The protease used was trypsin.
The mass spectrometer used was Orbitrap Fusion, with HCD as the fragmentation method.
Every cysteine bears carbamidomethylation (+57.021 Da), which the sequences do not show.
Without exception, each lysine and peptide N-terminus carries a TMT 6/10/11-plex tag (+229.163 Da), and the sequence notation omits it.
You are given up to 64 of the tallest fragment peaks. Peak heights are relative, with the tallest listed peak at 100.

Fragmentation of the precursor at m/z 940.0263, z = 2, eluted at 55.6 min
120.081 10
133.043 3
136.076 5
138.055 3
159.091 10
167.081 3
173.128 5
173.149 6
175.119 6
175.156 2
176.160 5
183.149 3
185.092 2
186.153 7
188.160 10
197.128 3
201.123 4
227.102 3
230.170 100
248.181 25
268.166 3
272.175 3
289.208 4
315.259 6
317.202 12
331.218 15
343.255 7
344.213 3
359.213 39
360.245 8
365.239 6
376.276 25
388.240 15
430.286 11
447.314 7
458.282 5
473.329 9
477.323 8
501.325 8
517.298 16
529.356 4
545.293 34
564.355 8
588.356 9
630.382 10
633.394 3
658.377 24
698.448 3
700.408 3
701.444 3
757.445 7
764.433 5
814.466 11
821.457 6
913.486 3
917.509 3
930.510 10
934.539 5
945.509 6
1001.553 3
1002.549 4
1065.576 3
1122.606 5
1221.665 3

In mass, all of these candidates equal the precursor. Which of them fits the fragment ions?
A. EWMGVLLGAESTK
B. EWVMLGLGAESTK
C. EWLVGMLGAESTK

Choice C (EWLVGMLGAESTK). Matched b and y ions per candidate: 9 for A, 9 for B and 15 for C.

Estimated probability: 0.99
Peak identities: 159.091: immonium W | 230.170: intact tag | 331.218: a(1) | 359.213: b(1) | 376.276: y(1) | 477.323: y(2) | 517.298: a(2) | 545.293: b(2) | 564.355: y(3) | 630.382: a(3) | 658.377: b(3) | 757.445: b(4) | 764.433: y(5) | 814.466: b(5) | 821.457: y(6) | 917.509: y(7)-NH3 | 934.539: y(7) | 945.509: b(6) | 1065.576: y(8) | 1122.606: y(9) | 1221.665: y(10)